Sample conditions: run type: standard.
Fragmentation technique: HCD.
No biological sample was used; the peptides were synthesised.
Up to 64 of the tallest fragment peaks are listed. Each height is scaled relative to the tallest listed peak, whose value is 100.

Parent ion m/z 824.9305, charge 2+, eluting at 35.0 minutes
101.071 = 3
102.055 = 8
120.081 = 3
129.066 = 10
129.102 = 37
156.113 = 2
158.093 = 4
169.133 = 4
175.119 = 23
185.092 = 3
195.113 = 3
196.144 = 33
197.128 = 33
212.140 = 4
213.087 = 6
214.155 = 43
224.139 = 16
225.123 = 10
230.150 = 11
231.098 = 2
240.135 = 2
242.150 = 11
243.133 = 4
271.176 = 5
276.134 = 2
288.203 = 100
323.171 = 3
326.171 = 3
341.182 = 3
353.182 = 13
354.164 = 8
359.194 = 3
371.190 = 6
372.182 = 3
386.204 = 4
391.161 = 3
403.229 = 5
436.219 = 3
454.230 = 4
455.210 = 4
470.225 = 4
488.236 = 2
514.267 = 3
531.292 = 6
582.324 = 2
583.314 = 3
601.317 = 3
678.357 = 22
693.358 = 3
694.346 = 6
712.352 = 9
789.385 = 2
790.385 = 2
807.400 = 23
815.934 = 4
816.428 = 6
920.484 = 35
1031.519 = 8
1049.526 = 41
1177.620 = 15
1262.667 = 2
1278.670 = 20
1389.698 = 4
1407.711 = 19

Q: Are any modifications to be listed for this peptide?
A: No modification to report.

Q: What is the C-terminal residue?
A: Arginine (R)

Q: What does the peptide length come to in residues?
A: 13 amino acid residues.

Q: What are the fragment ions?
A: y1 +R = 175.12 | y2 +L = 288.20 | y3 +D = 403.23 | y4 +Q = 531.29 | y5 +F = 678.36 | y6 +E = 807.40 | y7 +L = 920.48 | y8 +E = 1049.53 | y9 +K = 1177.62 | y10 +T = 1278.67 | y11 +E = 1407.71 | b2 +QI = 242.15 | b3 +E = 371.19 | y1-NH3 = 158.09 | y2-NH3 = 271.18 | y3-NH3 = 386.20 | y4-NH3 = 514.27 | y6-H2O = 789.39 | y8-H2O = 1031.52 | y11-H2O = 1389.70 | b2-H2O = 224.14 | b2-NH3 = 225.12 | b3-H2O = 353.18 | b3-NH3 = 354.16 | b4-H2O = 454.23 | b4-NH3 = 455.21 | b5-H2O = 582.32 | b5-NH3 = 583.31 | b6-NH3 = 712.35 | a1 = 101.07 | a2 = 214.16 | internal-TK-H2O = 212.14 | internal-ET-H2O = 213.09 | internal-TK = 230.15 | internal-ET = 231.10 | internal-IE = 243.13 | internal-FQ = 276.13 | internal-ETK-H2O = 341.18 | internal-ETK = 359.19 | internal-FQD = 391.16 | internal-ETKE = 488.24 | imm E = 102.06 | imm F = 120.08 | y6-H2O isotope = 790.39

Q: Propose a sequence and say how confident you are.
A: QIETKELEFQDLR (prob. 0.99)